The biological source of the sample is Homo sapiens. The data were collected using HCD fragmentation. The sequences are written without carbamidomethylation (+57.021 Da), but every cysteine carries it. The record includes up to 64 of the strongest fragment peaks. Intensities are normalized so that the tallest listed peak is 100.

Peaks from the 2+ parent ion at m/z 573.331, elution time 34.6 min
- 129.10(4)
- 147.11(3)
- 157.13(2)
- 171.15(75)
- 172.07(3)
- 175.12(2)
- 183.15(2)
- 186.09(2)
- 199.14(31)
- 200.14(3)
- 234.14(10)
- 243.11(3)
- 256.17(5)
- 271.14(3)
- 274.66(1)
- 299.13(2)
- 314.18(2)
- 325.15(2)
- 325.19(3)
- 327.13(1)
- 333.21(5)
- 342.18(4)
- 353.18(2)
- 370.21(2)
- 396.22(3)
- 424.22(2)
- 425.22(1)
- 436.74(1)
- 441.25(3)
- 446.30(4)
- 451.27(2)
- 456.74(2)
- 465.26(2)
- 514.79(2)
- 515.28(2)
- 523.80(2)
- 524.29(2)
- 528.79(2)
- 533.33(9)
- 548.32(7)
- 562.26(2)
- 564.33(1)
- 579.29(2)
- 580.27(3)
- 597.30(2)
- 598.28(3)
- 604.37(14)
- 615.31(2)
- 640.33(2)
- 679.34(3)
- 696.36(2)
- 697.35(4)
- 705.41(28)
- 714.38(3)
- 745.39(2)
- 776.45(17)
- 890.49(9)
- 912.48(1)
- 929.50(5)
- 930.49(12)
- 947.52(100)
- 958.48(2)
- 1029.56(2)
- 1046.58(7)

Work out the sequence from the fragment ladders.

The precursor appears at m/z 573.331 with charge 2+; its neutral mass is 1144.647 Da.

Starting from water plus a proton (19.018), the y series reads from the C-terminus:
y1 147.11: +128.09 = K
y2 234.14: +87.03 = S
y3 333.21: +99.07 = V
y4 446.30: +113.09 = L/I
y5 533.33: +87.03 = S
y6 604.37: +71.04 = A
y7 705.41: +101.04 = T
y8 776.45: +71.04 = A
y9 890.49: +114.04 = N
y10 947.52: +57.03 = G
y11 1046.58: +99.06 = V
Delta (MH+ - last y): 99.07 = V

From a start of one proton (1.007), the b ions read from the N-terminal end:
b2 199.14: +198.13 = a mass that would fit V + V
b3 256.17: +57.03 = G
b4 370.21: +114.04 = N
b5 441.25: +71.04 = A

The spectrum is assigned to VVGNATASLVSK, calculated mass 1144.645 Da. The ladders do not distinguish L from I.

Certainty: 99%
Peak identities: 129.10 y1-H2O | 147.11 y1 | 171.15 a2 | 172.07 int. GN | 186.09 int. NA | 199.14 b2 | 234.14 y2 | 243.11 int. GNA | 256.17 b3 | 271.14 int. VGN | 333.21 y3 | 342.18 int. VGNA | 353.18 b4-NH3 | 370.21 b4 | 424.22 b5-NH3 | 436.74 y9-H2O^2 | 441.25 b5 | 446.30 y4 | 465.26 y10-H2O^2 | 514.79 y11-H2O^2 | 515.28 y11-NH3^2 | 523.80 y11^2 | 524.29 b6-H2O | 533.33 y5 | 564.33 precursor-H2O^2 | 604.37 y6 | 705.41 y7 | 776.45 y8 | 890.49 y9 | 929.50 y10-H2O | 930.49 y10-NH3 | 947.52 y10 | 1029.56 y11-NH3 | 1046.58 y11